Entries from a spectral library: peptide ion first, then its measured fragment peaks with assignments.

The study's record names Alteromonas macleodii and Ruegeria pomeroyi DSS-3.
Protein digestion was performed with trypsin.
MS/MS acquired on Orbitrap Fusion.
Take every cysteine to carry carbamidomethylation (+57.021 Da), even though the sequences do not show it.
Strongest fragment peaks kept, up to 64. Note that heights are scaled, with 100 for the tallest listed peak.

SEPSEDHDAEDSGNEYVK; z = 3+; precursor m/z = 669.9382
152.056 6
154.050 28
157.097 4 PS-CO internal
171.076 30
171.112 9
175.119 6
185.091 6 PS internal
187.069 4 DA internal
189.071 5
189.087 100 a2
207.114 5
217.082 52 b2
244.165 6
246.180 19 y2
269.616 5
288.203 5
296.124 5 b3-H2O
305.133 5
341.126 22
376.644 6
409.242 14 y3
429.162 5 PSED internal
441.168 15
498.683 17
521.080 5
597.914 22 y16 3+
598.247 35 y16 3+ isotope
681.248 7 PSEDHD internal
692.243 32
709.353 8 y6
752.279 6
796.387 20 y7
804.324 6 y14 2+
819.381 6
838.833 7 y15-H2O 2+
847.845 23 y15 2+
887.858 14 y16-NH3 2+
896.367 53 y16 2+
911.408 20 y8
982.454 7
1040.455 20 y9
1111.493 16 y10
1226.516 8 y11
Est. probability: 0.99

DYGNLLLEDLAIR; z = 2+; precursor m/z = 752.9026
172.071 10 GN internal
175.119 21 y1
191.081 2
199.180 3 LL-CO internal
200.139 4 NL-CO internal
227.175 4 LL internal
228.134 5 NL internal
233.092 3
240.134 4
251.102 76 a2
257.160 3
271.176 4 y2-NH3
279.097 32 b2
285.155 13 GNL internal
288.202 7 y2
300.154 3 DLA internal
318.108 4 b3-H2O
319.165 9
335.134 9 YGN internal
336.117 12 b3
342.211 3 y3-NH3
345.119 2
347.159 7
353.217 7
358.159 5 LED internal
359.239 10 y3
363.130 4
381.213 5
383.154 3
398.239 3 GNLL internal
403.196 3
404.184 3
405.139 10
420.224 3
422.166 4 a4
429.198 3 EDLA internal
432.150 2 b4-H2O
433.135 5 b4-NH3
448.219 5 YGNL internal
450.161 19 b4
471.250 3
472.323 38 y4
500.211 3
516.281 4
518.224 12
535.250 5 a5
542.281 3
546.217 8 b5-NH3
563.245 22 b5
587.350 23 y5
613.296 3
631.307 11
659.303 6 b6-NH3
676.328 4 b6
698.384 4 y6-H2O
716.392 45 y6
829.475 100 y7
942.559 88 y8
952.541 4
1055.644 24 y9
1169.685 7 y10
1209.683 5 y11-NH3
1226.708 21 y11
1400.745 3
Est. probability: 0.99

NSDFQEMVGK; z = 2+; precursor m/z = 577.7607
156.077 3
157.061 37
165.102 5
167.045 8
174.087 54 a2
175.071 5 SD-CO internal
184.072 13 b2-H2O
185.056 26 b2-NH3
186.124 18 y2-H2O
187.108 6 y2-NH3
197.128 3
202.082 59 b2
203.066 8 SD internal
203.121 4
204.134 100 y2
228.097 5
233.095 3 EM-CO internal
235.107 13 DF-CO internal
240.061 4
240.097 4 QE-H2O internal
241.081 4
253.045 5
258.108 24 QE internal
261.090 8 EM internal
263.102 5 DF internal
276.134 20 FQ internal
282.071 7
299.098 12 b3-H2O
300.081 16 b3-NH3
303.202 52 y3
314.113 6
317.109 20 b3
332.125 4
345.223 4
360.119 7
371.138 5 QEM-H2O internal
372.121 7
389.148 14 QEM internal
391.160 10 DFQ internal
405.177 17 FQE internal
419.155 3
434.243 37 y4
443.198 3
464.179 4 b4
471.192 4
520.203 23 DFQE internal
536.216 7 FQEM internal
545.279 10 y5-H2O
546.245 5
563.286 40 y5
572.936 4
607.224 4
617.219 10
632.307 6
651.244 7
673.334 8 y6-H2O
674.318 26 y6-NH3
691.344 26 y6
704.251 4 b6-NH3
747.335 5
838.413 31 y7
953.439 26 y8
1040.471 8 y9
1050.455 17
Est. probability: 0.99

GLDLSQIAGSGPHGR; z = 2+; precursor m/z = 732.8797
155.118 4
161.038 5
171.113 21 b2
173.092 5
175.119 9 y1
183.113 6 LS-H2O internal
185.092 4
201.105 5
201.123 11 LS internal
214.155 4
216.098 11 SQ internal
229.099 5
229.118 9 LD internal
232.140 22 y2
246.127 78
248.122 5
274.122 33
286.139 57 b3
311.172 4 LSQ-H2O internal
316.150 4 DLS internal
328.151 3
329.182 6 LSQ internal
345.158 19
355.161 6
371.228 9 a4
373.171 7
399.223 9 b4
449.166 4
456.256 14
458.260 5 a5
466.192 5
466.253 8 y4
483.218 5
486.255 8 b5
509.245 5
523.273 15 y5
527.331 13
533.771 4 y11 2+
596.303 6 b6-H2O
597.292 4 b6-NH3
610.305 12 y6
614.313 6 b6
650.301 4 y7-NH3
658.371 4
667.325 56 y7
721.340 5 y8-NH3
727.396 4 b7
738.363 100 y8
741.405 9
805.403 6
851.446 49 y9
953.485 26
962.479 8 y10-NH3
979.505 28 y10
1017.483 20
1049.512 7 y11-NH3
1054.531 6
1066.537 47 y11
1118.534 5
1125.570 12
1179.620 5 y12
1189.554 12
1294.642 5 y13
1326.586 4
Est. probability: 0.99